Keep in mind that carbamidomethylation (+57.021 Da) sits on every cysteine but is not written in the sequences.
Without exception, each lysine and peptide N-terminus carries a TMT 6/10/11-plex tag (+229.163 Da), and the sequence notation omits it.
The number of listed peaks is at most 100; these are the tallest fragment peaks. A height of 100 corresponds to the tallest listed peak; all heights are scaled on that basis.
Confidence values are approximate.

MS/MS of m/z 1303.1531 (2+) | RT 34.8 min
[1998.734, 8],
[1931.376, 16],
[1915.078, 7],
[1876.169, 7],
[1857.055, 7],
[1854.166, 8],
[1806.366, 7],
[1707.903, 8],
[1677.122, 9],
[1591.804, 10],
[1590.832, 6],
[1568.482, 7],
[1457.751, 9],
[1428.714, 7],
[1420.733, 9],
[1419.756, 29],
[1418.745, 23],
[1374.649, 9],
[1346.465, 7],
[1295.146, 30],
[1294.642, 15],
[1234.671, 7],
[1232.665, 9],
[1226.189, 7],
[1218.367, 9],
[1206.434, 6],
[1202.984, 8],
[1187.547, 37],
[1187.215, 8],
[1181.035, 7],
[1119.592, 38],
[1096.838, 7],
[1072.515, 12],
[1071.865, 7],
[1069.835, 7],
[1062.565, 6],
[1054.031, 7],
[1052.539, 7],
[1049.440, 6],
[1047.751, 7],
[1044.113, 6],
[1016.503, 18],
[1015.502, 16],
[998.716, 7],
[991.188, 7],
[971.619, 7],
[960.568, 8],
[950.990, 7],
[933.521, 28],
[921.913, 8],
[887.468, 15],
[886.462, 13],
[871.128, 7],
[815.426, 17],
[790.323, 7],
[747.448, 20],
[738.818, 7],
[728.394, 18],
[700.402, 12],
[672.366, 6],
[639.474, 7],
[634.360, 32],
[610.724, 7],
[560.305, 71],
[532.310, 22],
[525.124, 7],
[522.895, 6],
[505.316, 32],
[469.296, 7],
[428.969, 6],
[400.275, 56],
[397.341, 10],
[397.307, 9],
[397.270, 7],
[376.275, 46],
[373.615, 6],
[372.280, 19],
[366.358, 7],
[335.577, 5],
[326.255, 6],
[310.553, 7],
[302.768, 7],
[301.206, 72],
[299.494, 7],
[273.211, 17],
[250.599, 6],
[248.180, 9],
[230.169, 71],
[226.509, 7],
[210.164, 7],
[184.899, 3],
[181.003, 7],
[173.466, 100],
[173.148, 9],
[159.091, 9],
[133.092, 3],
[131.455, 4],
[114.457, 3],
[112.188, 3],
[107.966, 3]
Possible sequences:
- AVCPASAEGDWLGEWLEEK, 99%
Modified residues: only the fixed ones; Molecular formula: C111[13C]8H179N25[15N]2O36S; Calculated mass: 2604.2936 Da; Error: -0.7 ppm; Bonds covered: 16 of 18; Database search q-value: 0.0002; Protein match: Kynurenine formamidase (CTHT_0015770, G0S228); Position in protein: 281-299; Species: Chaetomium thermophilum; Neutral mass: 2604.292 Da; Stretches of unproven order: P4-A5, G9-D10
Ion assignments: Imm-W = 159.091, intact tag = 230.169, a1 = 273.211, b1 = 301.206, a2 = 372.280, y1 = 376.275, b2 = 400.275, y2 = 505.316, a3 = 532.310, b3 = 560.305, y3 = 634.360, a5 = 700.402, b5 = 728.394, y4 = 747.448, b6 = 815.426, b7 = 886.462, y5 = 933.521, b8 = 1015.502, b8 isotope = 1016.503, y6 = 1062.565, y7 = 1119.592, b10 = 1187.547, y8 = 1232.665, precursor-NH3++ = 1294.642, precursor-NH3++ isotope = 1295.146, y9 = 1418.745, y9 isotope = 1419.756

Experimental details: Organism: Thermochaetoides thermophila. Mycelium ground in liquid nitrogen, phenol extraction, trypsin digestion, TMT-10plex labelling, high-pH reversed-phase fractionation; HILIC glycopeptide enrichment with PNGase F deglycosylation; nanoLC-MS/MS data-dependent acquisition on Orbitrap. enzyme=trypsin. Note that the data were acquired on Q Exactive Plus with HCD fragmentation.